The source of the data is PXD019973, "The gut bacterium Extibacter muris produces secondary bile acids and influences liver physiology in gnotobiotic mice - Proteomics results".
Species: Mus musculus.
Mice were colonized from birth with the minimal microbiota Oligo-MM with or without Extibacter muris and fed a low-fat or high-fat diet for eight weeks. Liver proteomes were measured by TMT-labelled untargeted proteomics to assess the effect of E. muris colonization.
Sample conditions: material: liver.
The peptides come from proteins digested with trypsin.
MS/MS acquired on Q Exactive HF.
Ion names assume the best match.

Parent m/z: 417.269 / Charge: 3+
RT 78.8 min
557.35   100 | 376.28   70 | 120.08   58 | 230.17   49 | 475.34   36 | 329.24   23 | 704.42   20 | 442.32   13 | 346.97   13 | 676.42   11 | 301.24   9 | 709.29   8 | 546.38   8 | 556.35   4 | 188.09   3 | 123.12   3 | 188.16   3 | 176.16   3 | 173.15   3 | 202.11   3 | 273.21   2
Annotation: 376.28 -> y1 +K[TMT6plex]; 475.34 -> y2 +V; 546.38 -> y3 +A; 329.24 -> b1 +[TMT6plex]-V; 442.32 -> b2 +I; 557.35 -> b3 +D; 704.42 -> b4 +F; 676.42 -> y4-NH3; 301.24 -> a1; 120.08 -> Imm-F; 230.17 -> whole tag
Candidate sequences:
1) [TMT6plex]-VIDFAVK[TMT6plex], 99%
Molecular formula: C54[13C]8H102N10[15N]2O14 | Matched intensity: 90% | Bond coverage: 6 of 6 | Neutral mass: 1248.785 Da